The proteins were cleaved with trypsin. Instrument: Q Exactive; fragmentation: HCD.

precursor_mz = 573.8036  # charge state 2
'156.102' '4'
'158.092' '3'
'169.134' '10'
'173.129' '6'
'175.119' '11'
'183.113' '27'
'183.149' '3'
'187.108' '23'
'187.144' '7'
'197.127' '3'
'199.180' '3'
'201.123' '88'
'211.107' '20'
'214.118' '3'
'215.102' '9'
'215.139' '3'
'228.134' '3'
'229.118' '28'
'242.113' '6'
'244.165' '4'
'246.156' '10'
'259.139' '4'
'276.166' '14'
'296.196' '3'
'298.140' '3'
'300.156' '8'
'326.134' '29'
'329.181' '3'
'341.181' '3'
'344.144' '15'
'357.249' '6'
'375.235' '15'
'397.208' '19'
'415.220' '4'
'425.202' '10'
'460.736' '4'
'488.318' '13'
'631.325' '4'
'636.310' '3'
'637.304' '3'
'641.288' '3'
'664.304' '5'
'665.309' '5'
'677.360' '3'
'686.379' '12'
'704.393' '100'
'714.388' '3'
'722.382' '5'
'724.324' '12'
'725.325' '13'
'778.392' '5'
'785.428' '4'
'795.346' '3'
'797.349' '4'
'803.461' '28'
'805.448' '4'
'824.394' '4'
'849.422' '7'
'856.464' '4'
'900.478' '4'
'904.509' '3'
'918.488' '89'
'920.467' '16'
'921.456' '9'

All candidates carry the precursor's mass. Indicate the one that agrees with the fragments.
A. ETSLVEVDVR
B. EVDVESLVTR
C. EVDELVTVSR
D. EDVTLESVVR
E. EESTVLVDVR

Answer B: EVDVESLVTR.

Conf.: 99%
Peak identities: 158.092 y1-17, 175.119 y1, 187.108 VD-28 internal, 201.123 a2, 211.107 b2-18, 215.102 VD internal, 229.118 b2, 259.139 y2-17, 276.166 y2, 326.134 b3-18, 344.144 b3, 375.235 y3, 425.202 b4-18, 488.318 y4, 686.379 y6-18, 704.393 y6, 803.461 y7, 900.478 y8-18, 918.488 y8